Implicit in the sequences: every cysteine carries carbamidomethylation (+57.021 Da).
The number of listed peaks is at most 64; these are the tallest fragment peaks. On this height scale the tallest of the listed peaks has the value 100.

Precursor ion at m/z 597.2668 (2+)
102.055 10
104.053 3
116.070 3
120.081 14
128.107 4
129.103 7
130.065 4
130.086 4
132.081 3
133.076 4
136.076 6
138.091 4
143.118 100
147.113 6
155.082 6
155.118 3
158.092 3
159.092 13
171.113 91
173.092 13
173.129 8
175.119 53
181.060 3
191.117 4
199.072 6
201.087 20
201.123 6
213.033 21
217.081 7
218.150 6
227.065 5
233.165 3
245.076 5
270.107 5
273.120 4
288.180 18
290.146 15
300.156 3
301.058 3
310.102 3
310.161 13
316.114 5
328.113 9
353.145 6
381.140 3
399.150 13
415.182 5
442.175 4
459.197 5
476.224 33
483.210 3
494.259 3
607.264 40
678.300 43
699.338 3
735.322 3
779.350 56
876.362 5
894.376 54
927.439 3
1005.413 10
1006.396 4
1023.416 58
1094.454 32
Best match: VAEDTAMWDR 99%
Mods: none | Bonds covered: 9 of 9 | Observed mass: 1192.519 Da
What each peak is:
102.055 10 imm(E)
104.053 3 imm(M)
116.070 3 unassigned
120.081 14 unassigned
128.107 4 unassigned
129.103 7 unassigned
130.065 4 unassigned
130.086 4 unassigned
132.081 3 unassigned
133.076 4 unassigned
136.076 6 unassigned
138.091 4 unassigned
143.118 100 a2
147.113 6 unassigned
155.082 6 int. TA-18
155.118 3 unassigned
158.092 3 y1-17
159.092 13 imm(W)
171.113 91 b2
173.092 13 int. TA
173.129 8 unassigned
175.119 53 y1
181.060 3 unassigned
191.117 4 unassigned
199.072 6 int. DT-18
201.087 20 int. AE
201.123 6 unassigned
213.033 21 unassigned
217.081 7 int. DT
218.150 6 unassigned
227.065 5 int. ED-18
233.165 3 unassigned
245.076 5 int. ED
270.107 5 unassigned
273.120 4 y2-17
288.180 18 unassigned
290.146 15 y2
300.156 3 b3
301.058 3 unassigned
310.102 3 unassigned
310.161 13 unassigned
316.114 5 int. AED
328.113 9 unassigned
353.145 6 unassigned
381.140 3 unassigned
399.150 13 unassigned
415.182 5 b4
442.175 4 unassigned
459.197 5 y3-17
476.224 33 y3
483.210 3 unassigned
494.259 3 unassigned
607.264 40 y4
678.300 43 y5
699.338 3 unassigned
735.322 3 unassigned
779.350 56 y6
876.362 5 y7-18
894.376 54 y7
927.439 3 unassigned
1005.413 10 y8-18
1006.396 4 y8-17
1023.416 58 y8
1094.454 32 y9

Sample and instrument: The protease here was trypsin. Instrument = Q Exactive. Where isotope peaks gave a fragment's charge, it was converted to its singly charged m/z.